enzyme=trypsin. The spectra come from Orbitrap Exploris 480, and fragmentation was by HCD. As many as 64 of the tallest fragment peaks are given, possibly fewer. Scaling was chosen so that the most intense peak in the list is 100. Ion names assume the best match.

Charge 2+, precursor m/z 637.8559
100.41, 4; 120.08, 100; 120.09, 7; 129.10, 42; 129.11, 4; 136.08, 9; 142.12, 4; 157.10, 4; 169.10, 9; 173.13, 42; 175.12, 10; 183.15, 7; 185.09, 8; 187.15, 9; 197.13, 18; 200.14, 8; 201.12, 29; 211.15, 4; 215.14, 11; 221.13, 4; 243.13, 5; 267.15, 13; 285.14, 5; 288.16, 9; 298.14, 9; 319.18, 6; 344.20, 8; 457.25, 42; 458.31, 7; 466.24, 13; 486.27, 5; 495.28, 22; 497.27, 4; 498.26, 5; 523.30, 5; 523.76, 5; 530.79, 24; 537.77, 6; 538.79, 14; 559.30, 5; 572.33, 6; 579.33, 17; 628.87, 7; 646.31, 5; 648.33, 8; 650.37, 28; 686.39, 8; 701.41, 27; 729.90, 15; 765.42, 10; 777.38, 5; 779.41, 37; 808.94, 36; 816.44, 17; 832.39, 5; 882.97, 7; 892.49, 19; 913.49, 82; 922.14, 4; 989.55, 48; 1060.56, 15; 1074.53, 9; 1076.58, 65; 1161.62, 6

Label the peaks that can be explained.
175.12 -> y1 +R; 458.31 -> y4 +GLL; 701.41 -> y6 +GW; 816.44 -> y7 +D; 913.49 -> y8 +P; 457.25 -> y8^2+; 1060.56 -> y9 +F; 530.79 -> y9^2+; 1161.62 -> y10 +T; 215.14 -> b2 +LT; 197.13 -> b2-H2O; 344.20 -> b3-H2O; 187.15 -> a2; 120.08 -> imm(F); 129.11 -> imm(R)

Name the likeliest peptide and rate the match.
{"LTFPDGWGLLR": "90%"}
Probable co-eluting peptide: TVSPLEALFGSR/2 at m/z 638.85, with 201.12 -> b2; 288.16 -> b3; 319.18 -> y3; 466.24 -> y4; 579.33 -> y5; 650.37 -> y6; 779.41 -> y7; 892.49 -> y8; 989.55 -> y9; 1076.58 -> y10